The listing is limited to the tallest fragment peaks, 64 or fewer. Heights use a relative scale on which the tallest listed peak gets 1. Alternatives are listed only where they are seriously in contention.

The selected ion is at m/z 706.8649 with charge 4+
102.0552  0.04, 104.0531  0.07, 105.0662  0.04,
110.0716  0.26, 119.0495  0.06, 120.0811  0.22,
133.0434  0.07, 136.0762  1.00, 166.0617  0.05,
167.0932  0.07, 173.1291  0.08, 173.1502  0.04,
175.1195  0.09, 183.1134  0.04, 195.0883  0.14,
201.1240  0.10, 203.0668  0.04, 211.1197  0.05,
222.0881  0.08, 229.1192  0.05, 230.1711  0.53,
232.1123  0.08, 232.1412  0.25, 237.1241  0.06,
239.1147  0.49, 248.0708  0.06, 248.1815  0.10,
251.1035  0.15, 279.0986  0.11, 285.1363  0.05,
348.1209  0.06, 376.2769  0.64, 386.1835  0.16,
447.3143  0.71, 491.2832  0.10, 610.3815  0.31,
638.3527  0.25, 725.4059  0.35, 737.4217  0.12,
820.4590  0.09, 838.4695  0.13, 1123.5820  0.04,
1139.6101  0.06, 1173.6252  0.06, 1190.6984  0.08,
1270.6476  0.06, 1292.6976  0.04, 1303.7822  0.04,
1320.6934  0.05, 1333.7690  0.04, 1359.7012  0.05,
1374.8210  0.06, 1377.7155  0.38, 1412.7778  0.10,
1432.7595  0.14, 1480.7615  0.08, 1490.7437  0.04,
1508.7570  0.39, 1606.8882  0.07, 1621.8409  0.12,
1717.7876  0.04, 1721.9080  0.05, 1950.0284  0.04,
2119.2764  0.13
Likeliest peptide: THFGGGK[+229.1629]TTGFGMIYDSLDYAK[+229.1629]
Confidence: 99%
Could also be: none
Modifications: a TMT 6/10/11-plex tag on K7 and a TMT 6/10/11-plex tag on K22
Monoisotopic mass: 2823.4307 Da
Precursor error: -0.1 ppm
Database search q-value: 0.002
From protein: Small ribosomal subunit protein eS24 (RPS24, P62847)
Order not shown by the fragments: T1-H2, G4-G10, Y15-L18
Peaks accounted for: {"104.05": "immonium M", "110.07": "immonium H", "120.08": "immonium F", "136.08": "immonium Y", "173.13": "int(SL-CO)", "183.11": "int(SL-H2O)", "201.12": "int(SL)", "203.07": "int(DS)", "211.12": "a2", "229.12": "int(LD)", "230.17": "intact tag", "239.11": "b2", "251.10": "int(YD-CO)", "279.10": "int(YD)", "285.14": "int(HF)", "376.28": "y1", "386.18": "b3", "447.31": "y2", "610.38": "y3", "725.41": "y4", "1173.63": "b10", "1292.70": "a11", "1320.69": "b11", "1359.70": "b12-H2O", "1377.72": "b12", "1480.76": "a13", "1490.74": "b13-H2O", "1508.76": "b13", "1621.84": "b14"}

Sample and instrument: The sample was taken from Homo sapiens. The sample was digested using trypsin. MS used: Q Exactive HF-X. Fragment peaks have been charge-reduced to 1+ wherever their charge could be determined.